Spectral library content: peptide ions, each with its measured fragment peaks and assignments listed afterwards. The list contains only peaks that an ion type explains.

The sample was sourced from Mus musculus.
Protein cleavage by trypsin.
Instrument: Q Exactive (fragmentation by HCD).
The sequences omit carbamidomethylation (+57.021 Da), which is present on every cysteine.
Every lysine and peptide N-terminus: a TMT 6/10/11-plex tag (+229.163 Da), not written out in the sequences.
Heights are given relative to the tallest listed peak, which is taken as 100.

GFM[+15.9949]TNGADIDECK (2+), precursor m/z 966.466
  (230.1703; 100) = intact tag
  (259.1968; 9) = a_1
  (287.1920; 33) = b_1
  (376.2758; 35) = y_1
  (406.2654; 73) = a_2
  (434.2606; 25) = b_2
  (517.2974; 12) = b_3-CH4SO
  (536.3079; 25) = y_2
  (581.2944; 3) = b_3
  (618.3445; 3) = b_4-CH4SO
  (647.3394; 10) = y_3-H2O
  (665.3486; 53) = y_3
  (732.3880; 12) = b_5-CH4SO
  (780.3772; 13) = y_4
  (860.4488; 11) = b_7-CH4SO
  (893.4620; 18) = y_5
  (934.4670; 53) = precursor-CH4SO^2+
  (975.4734; 31) = b_8-CH4SO
  (1008.4815; 3) = y_6
  (1136.5405; 4) = y_8
  (1203.5858; 16) = b_10-CH4SO
  (1250.5857; 8) = y_9
  (1351.6400; 3) = y_10
Match confidence: 99%

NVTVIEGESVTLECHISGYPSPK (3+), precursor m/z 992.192
  (110.0717; 39) = imm. H
  (133.0432; 3) = imm. C(cam)
  (136.0759; 3) = imm. Y
  (187.0714; 4) = EG internal
  (187.1442; 7) = TL-CO internal
  (201.1232; 3) = VT internal
  (215.1391; 6) = TL internal
  (223.1554; 7) = HI-CO internal
  (230.1702; 33) = intact tag
  (243.1339; 4) = IE internal
  (251.1500; 5) = HI internal
  (270.1016; 5) = CH-CO internal
  (270.1451; 5) = SVT-H2O internal
  (288.1555; 3) = SVT internal
  (298.0965; 10) = CH internal
  (316.2181; 4) = a_1
  (344.2130; 21) = b_1
  (376.2757; 15) = y_1
  (411.1806; 4) = CHI internal
  (415.2864; 9) = a_2
  (427.1395; 4) = ECH internal
  (443.2842; 15) = b_2
  (473.3287; 100) = y_2
  (526.3187; 5) = b_3-H2O
  (544.3293; 21) = b_3
  (560.3600; 8) = y_3
  (615.4009; 3) = a_4
  (625.3877; 9) = b_4-H2O
  (639.4013; 5) = y_4-H2O
  (643.3978; 39) = b_4
  (657.4130; 70) = y_4
  (756.4816; 25) = b_5
  (820.4766; 7) = y_5
  (877.4974; 10) = y_6
  (885.5244; 22) = b_6
  (942.5453; 6) = b_7
  (949.4824; 3) = b_15^2+
  (964.5305; 29) = y_7
  (1071.5890; 12) = b_8
  (1077.6143; 7) = y_8
  (1140.6110; 7) = b_9-H2O
  (1158.6219; 7) = b_9
  (1239.6782; 6) = b_10-H2O
  (1257.6859; 3) = b_10
  (1340.7295; 3) = b_11-H2O
  (1358.7460; 3) = b_11
  (1600.8639; 3) = b_13
Match confidence: 99%

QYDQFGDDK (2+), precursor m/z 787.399
  (136.0759; 4) = imm. Y
  (230.1705; 100) = intact tag
  (330.2340; 22) = a_1
  (358.2288; 36) = b_1
  (376.2759; 64) = y_1
  (491.3030; 27) = y_2
  (493.2984; 7) = a_2
  (521.2924; 11) = b_2
  (606.3304; 4) = y_3
  (636.3190; 47) = b_3
  (663.3513; 11) = y_4
  (736.3835; 2) = a_4
  (764.3820; 11) = b_4
  (778.8869; 3) = precursor-NH3^2+
  (810.4175; 8) = y_5
  (883.4510; 4) = a_5
  (911.4501; 3) = b_5
  (920.4658; 3) = y_6-H2O
  (921.4536; 12) = y_6-NH3
  (938.4789; 7) = y_6
  (968.4641; 3) = b_6
  (1053.5083; 2) = y_7
  (1083.4917; 7) = b_7
  (1198.5217; 6) = b_8
  (1199.5222; 6) = b_8 isotope
  (1216.5632; 5) = y_8
Match confidence: 99%